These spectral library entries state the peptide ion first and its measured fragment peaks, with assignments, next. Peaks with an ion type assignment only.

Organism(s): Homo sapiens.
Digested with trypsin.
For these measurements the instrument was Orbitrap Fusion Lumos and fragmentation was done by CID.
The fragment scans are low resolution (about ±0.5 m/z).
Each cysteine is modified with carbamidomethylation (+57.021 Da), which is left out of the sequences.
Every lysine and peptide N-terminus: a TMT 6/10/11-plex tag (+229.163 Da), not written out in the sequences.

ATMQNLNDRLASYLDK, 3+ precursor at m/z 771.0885
301.15, 4 = b1
376.20, 42 = y1
377.21, 7 = y1 isotope
402.17, 3 = b2
491.26, 8 = y2
533.21, 4 = b3
597.92, 65 = y8(2+)
604.34, 7 = y3
661.18, 6 = b4
729.41, 10 = b11(2+)
750.50, 10 = y4-17
751.47, 3 = y4-17 isotope
765.34, 12 = parent-18(3+)
775.23, 4 = b5
826.04, 6 = y12(2+)
854.49, 17 = y5 or b13(2+)
888.42, 6 = b6
925.30, 11 = y6
926.47, 4 = y6 isotope
955.43, 7 = y14(2+)
968.59, 100 = b15(2+)
1002.34, 3 = b7
1006.10, 18 = y15(2+)
1038.38, 9 = y7
1039.38, 6 = y7 isotope
1117.37, 23 = b8
1118.35, 14 = b8 isotope
Estimated confidence: 99%